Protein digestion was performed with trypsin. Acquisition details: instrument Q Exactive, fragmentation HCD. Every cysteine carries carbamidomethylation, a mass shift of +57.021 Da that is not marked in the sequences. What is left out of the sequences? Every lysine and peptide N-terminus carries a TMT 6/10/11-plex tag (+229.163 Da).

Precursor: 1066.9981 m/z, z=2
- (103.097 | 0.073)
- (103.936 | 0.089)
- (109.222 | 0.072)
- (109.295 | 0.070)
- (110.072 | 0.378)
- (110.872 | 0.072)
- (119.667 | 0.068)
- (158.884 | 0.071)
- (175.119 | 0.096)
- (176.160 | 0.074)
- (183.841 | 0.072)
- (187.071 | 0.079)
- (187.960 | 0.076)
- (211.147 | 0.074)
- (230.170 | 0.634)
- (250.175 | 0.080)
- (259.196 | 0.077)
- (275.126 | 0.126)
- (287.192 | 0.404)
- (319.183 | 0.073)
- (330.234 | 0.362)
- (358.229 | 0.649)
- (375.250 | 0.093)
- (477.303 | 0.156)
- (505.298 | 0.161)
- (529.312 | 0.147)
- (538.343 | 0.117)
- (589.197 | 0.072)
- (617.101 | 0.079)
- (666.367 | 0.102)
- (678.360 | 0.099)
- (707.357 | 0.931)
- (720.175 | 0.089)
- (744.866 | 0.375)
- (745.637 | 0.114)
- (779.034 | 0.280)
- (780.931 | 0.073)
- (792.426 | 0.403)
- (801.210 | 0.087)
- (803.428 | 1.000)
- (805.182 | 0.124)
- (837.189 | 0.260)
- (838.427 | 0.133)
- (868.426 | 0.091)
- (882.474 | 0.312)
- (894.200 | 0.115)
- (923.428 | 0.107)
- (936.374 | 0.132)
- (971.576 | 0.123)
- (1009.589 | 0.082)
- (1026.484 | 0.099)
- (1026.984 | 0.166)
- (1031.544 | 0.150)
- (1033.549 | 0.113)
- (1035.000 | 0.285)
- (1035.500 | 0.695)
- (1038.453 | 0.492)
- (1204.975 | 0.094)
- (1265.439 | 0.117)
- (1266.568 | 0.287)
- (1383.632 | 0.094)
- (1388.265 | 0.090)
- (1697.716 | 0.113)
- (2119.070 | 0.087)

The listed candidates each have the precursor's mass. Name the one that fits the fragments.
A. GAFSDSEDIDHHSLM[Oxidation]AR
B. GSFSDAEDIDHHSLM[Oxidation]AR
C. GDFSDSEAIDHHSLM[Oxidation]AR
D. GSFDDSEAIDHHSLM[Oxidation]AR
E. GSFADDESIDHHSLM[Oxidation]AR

A fits best. b and y ions matched: 8 for A, 5 for B, 4 for C, 4 for D and 5 for E.

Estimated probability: 99%
Assigned peaks: 110.072 is imm(H), 175.119 is y1, 230.170 is intact tag, 259.196 is a1, 287.192 is b1, 330.234 is a2, 358.229 is b2, 477.303 is a3, 505.298 is b3, 529.312 is y5-CH4SO, 666.367 is y6-CH4SO, 707.357 is b5, 803.428 is y7-CH4SO, 923.428 is b7, 1031.544 is y9-CH4SO, 1035.000 is precursor-CH4SO²⁺, 1035.500 is precursor-CH4SO²⁺ iso1, 1038.453 is b8, 1266.568 is b10